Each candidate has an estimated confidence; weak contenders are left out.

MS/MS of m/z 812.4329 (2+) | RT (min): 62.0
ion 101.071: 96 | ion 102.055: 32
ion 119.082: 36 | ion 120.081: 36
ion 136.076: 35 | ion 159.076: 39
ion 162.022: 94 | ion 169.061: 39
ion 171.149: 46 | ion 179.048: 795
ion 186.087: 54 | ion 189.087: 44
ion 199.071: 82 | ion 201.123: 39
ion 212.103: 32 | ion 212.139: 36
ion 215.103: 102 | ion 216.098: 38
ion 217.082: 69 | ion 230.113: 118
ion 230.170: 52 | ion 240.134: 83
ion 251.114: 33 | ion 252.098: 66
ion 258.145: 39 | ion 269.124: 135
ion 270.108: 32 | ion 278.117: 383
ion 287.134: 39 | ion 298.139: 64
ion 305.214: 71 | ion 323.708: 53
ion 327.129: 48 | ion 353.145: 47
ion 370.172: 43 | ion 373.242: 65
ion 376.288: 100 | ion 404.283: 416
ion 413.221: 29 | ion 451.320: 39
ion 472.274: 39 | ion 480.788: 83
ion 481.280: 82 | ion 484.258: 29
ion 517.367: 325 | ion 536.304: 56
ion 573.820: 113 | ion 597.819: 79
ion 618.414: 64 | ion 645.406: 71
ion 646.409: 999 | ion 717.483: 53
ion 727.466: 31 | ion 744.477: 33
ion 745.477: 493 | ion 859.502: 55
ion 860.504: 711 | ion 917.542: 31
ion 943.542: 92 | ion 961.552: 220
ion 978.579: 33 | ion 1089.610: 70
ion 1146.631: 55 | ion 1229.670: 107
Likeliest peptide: [TMTpro]-VLEVDTQGTVVC[Carbamidomethyl]
How sure: very high, 99%
Error: +0.1 ppm | Share of listed intensity explained: 79% | Bonds covered: 10 of 11 | Source protein: Intercellular adhesion molecule 1 (ICAM1, P05362) | Residues: 226-237 | Protein's organism: Homo sapiens | Observed mass: 1622.851 Da | Peptide ends: one end was not made by the enzyme
Peak assignments:
m/z 646.409: b3
m/z 179.048: y1
m/z 860.504: b5
m/z 745.477: b4
m/z 404.283: b1
m/z 278.117: y2
m/z 517.367: b2
m/z 961.552: b6
m/z 269.124: internal TQG-H2O
m/z 230.113: internal TQ
m/z 1229.670: b9-H2O
m/z 215.103: internal VD
m/z 376.288: a1
m/z 101.071: imm. Q
m/z 943.542: b6-H2O
m/z 240.134: internal GTV-H2O
m/z 199.071: internal DT-H2O
m/z 305.214: whole tag
m/z 1089.610: b7
m/z 217.082: internal DT
m/z 618.414: a3
m/z 1146.631: b8
m/z 186.087: internal QG
m/z 717.483: a4
m/z 189.087: internal DT-CO
m/z 159.076: internal GT
m/z 287.134: internal TQG
m/z 201.123: internal TV
m/z 258.145: internal GTV
m/z 212.103: internal TQ-H2O
m/z 102.055: imm. E
m/z 727.466: b4-H2O

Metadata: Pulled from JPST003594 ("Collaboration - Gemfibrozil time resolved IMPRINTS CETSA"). Sample origin: Homo sapiens. Sample conditions: strain: PC3; fraction: 5. Digestion of the proteins employed trypsin. How were the spectra acquired? On Q Exactive, using HCD.